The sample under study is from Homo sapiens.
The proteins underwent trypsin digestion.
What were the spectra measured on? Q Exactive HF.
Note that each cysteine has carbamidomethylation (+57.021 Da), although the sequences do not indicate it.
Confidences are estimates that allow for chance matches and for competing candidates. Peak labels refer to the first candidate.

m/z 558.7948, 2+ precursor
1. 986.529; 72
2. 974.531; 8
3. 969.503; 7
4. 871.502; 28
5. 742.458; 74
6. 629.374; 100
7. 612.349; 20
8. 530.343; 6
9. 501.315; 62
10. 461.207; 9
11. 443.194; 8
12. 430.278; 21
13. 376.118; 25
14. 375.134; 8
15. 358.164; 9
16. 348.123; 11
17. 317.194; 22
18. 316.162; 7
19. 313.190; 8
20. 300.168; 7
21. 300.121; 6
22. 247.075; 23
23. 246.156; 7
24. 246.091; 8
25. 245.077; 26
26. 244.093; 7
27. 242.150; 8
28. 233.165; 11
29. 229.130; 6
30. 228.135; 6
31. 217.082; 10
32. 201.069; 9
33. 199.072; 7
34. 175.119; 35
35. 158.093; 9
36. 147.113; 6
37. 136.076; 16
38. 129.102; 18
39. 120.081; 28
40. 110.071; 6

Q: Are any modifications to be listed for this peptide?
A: No, nothing to report.

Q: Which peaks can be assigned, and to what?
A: [(175.119, "y1"), (246.156, "y2"), (317.194, "y3"), (430.278, "y4"), (501.315, "y5"), (629.374, "y6"), (742.458, "y7"), (871.502, "y8"), (246.091, "b2"), (375.134, "b3"), (158.093, "y1-NH3"), (229.130, "y2-NH3"), (300.168, "y3-NH3"), (612.349, "y6-NH3"), (242.150, "int. IQ"), (244.093, "int. NE"), (313.190, "int. IQA")]

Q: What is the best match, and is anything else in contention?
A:
1) MNEIQAIAAR | 99%